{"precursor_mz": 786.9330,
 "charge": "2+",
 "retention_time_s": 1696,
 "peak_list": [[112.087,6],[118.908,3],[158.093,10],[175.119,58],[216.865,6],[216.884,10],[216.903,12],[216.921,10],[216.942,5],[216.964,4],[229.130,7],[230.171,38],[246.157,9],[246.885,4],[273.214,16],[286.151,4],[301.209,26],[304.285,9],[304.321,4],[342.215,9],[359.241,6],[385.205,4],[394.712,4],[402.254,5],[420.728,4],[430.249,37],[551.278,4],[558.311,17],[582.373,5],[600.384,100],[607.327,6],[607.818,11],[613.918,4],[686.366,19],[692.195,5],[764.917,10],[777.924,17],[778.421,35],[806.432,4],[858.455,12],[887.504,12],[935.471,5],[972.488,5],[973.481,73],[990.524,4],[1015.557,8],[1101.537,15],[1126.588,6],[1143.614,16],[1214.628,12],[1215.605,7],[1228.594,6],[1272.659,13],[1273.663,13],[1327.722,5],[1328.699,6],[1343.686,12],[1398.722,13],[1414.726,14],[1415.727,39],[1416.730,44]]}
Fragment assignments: 175.12 [y1 +R] | 246.16 [y2 +A] | 359.24 [y3 +L] | 600.38 [y5 +QL] | 887.50 [y8 +TAD] | 1015.56 [y9 +Q] | 1143.61 [y10 +Q] | 1272.66 [y11 +E] | 301.21 [b1 +[TMT6plex]-A] | 430.25 [b2 +E] | 558.31 [b3 +Q] | 686.37 [b4 +Q] | 858.46 [b6 +TA] | 973.48 [b7 +D] | 1101.54 [b8 +Q] | 1214.63 [b9 +L] | 1327.72 [b10 +L] | 158.09 [y1-17] | 229.13 [y2-17] | 342.22 [y3-17] | 1126.59 [y10-17] | 273.21 [a1] | 402.25 [a2] | 777.92 [precursor-18(2+)] | 778.42 [precursor-17(2+)] | 112.09 [imm R-17] | 230.17 [intact tag] | 1273.66 [y11 isotope]
Best match: [TMT6plex]-AEQQTADQLLAR
Reliability: confident, 99%
Not ruled out: none found
PTMs: a TMT 6/10/11-plex tag on the N-terminus | Calculated monoisotopic mass: 1571.8470 Da | Matched intensity: 68% | Bonds covered: 10 of 11 | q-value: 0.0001 | Precursor neutral mass: 1571.851 Da

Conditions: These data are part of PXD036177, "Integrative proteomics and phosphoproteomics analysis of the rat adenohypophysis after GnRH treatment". Organism: Rattus norvegicus. Experimental condition: material: adenohypophysis; multiplexed conditions: negative control and GnRH (gonadorelin) treated. Protease used: trypsin. Acquisition details: instrument Q Exactive HF, fragmentation HCD.